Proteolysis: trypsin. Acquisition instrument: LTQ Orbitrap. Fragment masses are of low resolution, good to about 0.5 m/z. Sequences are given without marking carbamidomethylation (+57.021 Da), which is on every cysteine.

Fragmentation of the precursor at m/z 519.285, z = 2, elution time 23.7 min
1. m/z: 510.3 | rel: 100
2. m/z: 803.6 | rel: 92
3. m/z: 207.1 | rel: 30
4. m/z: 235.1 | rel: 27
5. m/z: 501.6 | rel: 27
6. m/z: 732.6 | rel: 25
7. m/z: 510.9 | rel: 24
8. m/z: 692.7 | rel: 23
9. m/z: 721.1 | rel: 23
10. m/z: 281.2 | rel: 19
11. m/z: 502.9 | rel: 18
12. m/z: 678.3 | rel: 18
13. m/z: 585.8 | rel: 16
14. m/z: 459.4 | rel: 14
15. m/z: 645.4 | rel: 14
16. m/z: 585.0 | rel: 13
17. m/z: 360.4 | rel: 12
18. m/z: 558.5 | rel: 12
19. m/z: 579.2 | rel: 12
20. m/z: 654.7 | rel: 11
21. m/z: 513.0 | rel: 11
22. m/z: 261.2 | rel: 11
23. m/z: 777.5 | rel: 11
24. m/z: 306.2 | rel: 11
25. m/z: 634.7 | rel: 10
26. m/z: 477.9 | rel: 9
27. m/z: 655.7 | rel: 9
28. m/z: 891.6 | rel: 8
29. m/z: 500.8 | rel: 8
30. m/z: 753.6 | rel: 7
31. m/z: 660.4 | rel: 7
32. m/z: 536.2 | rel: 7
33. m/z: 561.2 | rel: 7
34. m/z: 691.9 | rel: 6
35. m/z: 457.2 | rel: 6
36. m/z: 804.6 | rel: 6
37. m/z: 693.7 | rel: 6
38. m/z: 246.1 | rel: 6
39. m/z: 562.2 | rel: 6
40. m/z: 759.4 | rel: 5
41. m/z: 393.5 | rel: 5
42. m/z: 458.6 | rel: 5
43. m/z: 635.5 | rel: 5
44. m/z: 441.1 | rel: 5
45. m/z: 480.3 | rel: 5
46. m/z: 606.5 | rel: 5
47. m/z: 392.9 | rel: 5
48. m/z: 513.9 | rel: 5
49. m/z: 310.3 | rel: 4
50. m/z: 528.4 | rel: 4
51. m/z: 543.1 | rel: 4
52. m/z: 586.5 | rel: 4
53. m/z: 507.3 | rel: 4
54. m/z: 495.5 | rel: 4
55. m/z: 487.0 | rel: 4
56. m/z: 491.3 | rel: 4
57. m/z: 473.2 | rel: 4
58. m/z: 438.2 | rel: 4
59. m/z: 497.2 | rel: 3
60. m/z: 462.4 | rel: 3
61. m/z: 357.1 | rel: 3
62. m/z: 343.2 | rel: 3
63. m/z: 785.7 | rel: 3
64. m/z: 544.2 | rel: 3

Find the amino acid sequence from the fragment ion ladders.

Precursor neutral mass is 1036.555 Da (m/z 519.285, charge state 2+).

Stepping through the y ions from the C-terminus, beginning from water plus a proton (19.018):
y2 261.2: +242.2 = a gap consistent with E + L/I, or K/Q + N
y3 360.4: +99.2 = V
y4 459.4: +99.0 = V
y5 558.5: +99.1 = V
y6 645.4: +86.9 = S
y7 732.6: +87.2 = S
y8 803.6: +71.0 = A
MH+ exceeds the last y ion by 234.0, corresponding to a gap consistent with A + Y, or F + S, or H + P, or M(+15.99) + S

The b-ion series, read from the N-terminus, with a start of 1.007 (one proton):
b2 235.1: +234.1 = a gap consistent with A + Y, or F + S, or H + P, or M(+15.99) + S
b3 306.2: +71.1 = A
b5 480.3: +174.1 = perhaps S + S
b6 579.2: +98.9 = V
b7 678.3: +99.1 = V
b8 777.5: +99.2 = V
b9 891.6: +114.1 = N
What remains between the final b ion and the whole peptide (MH+, less water)? 128.0 = K/Q

So far the sequence reads [234.1]ASSVVVN(K/Q), with masses in place of the unread parts.

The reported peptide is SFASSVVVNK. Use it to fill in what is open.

SF accounts for the 234.1 gap (calc. 234.100).
Peptide mass: 1036.555 Da (calculated).

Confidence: 99%
Ions assigned: 207.1 [a2], 235.1 [b2], 261.2 [y2], 306.2 [b3], 360.4 [y3], 459.4 [y4], 462.4 [b5-18], 480.3 [b5], 510.3 [precursor-18(2+)], 558.5 [y5], 579.2 [b6], 645.4 [y6], 660.4 [b7-18], 678.3 [b7], 732.6 [y7], 759.4 [b8-18], 777.5 [b8], 785.7 [y8-18], 803.6 [y8], 804.6 [y8 13C], 891.6 [b9]